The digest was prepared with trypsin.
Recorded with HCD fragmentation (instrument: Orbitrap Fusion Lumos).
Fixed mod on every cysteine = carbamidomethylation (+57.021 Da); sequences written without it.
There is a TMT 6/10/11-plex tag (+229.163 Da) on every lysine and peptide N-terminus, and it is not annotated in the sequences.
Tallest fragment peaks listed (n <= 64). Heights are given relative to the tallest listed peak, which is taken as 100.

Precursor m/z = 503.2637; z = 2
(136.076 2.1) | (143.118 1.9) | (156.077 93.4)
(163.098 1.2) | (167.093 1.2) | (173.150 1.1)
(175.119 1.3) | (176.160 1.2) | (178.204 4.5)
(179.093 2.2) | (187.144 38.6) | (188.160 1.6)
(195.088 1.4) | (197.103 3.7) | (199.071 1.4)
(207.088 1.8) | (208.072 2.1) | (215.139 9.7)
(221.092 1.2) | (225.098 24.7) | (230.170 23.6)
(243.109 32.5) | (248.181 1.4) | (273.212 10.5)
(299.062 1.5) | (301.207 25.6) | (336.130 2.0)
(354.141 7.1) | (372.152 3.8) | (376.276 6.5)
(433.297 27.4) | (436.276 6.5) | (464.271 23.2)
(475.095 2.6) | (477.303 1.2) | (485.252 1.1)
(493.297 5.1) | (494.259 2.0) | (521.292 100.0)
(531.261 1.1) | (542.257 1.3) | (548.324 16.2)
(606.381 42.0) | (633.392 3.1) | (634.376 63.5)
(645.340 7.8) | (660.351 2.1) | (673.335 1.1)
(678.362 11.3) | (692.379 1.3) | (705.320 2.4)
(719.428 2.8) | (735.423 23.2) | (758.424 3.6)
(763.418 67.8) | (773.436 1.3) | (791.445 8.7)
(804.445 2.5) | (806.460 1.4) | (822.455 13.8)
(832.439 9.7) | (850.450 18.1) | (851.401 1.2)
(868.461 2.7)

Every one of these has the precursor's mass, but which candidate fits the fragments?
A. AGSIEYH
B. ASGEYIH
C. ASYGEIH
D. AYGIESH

Answer: D

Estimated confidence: 0.98
Assigned peaks: 156.077 -> y_1+, 243.109 -> y_2+, 372.152 -> y_3+, 542.257 -> y_5+, 705.320 -> y_6+, 301.207 -> b_1+, 464.271 -> b_2+, 521.292 -> b_3+, 634.376 -> b_4+, 763.418 -> b_5+, 850.450 -> b_6+, 225.098 -> y_2-H2O+, 354.141 -> y_3-H2O+, 832.439 -> b_6-H2O+, 273.212 -> a_1+, 436.276 -> a_2+, 493.297 -> a_3+, 606.381 -> a_4+, 735.423 -> a_5+, 822.455 -> a_6+, 494.259 -> p-H2O++, 221.092 -> internal-YG, 136.076 -> imm(Y), 230.170 -> cleaved tag